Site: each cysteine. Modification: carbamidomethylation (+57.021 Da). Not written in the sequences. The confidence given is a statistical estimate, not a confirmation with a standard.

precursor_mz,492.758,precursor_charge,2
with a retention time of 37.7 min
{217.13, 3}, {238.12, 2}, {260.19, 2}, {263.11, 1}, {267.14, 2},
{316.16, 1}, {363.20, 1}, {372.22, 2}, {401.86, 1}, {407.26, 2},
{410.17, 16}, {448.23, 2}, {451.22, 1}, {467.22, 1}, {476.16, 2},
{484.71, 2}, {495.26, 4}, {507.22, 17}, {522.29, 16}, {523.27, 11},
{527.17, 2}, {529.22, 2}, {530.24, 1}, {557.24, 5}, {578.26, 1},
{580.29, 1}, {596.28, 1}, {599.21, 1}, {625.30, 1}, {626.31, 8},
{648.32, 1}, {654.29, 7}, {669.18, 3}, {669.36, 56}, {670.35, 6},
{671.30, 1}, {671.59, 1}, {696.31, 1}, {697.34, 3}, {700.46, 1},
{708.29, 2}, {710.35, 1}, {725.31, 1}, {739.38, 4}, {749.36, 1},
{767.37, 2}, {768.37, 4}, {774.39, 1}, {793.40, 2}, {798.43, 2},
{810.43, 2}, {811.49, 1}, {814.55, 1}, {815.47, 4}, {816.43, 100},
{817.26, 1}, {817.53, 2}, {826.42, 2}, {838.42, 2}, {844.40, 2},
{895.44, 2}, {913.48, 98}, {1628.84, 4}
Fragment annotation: 816.43: y6; 913.48: y7; 669.36: y5; 507.22: PFFD internal; 522.29: y4; 410.17: FFD internal; 654.29: PFFDF internal; 557.24: FFDF internal; 407.26: y3; 838.42: b7; 448.23: y7-H2O++; 260.19: y2; 767.37: PFFDFL internal; 798.43: y6-H2O; 316.16: b3; 578.26: b5
Shortlist:
  APFFDFLK	0.99
Mods: none | Molecular formula: C51H69N9O11 | Monoisotopic mass: 983.5117 Da | Intensity explained: 76% | Cleavages seen: 7 of 7 | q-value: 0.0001 | Termini: one end was not made by the enzyme

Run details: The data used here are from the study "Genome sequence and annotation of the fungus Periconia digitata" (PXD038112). This one is from Periconia digitata. Recorded for this sample: strain: Y3 (CNCM I-4278); material: mycelium. Proteolytic enzyme: trypsin. These spectra were measured on timsTOF Pro.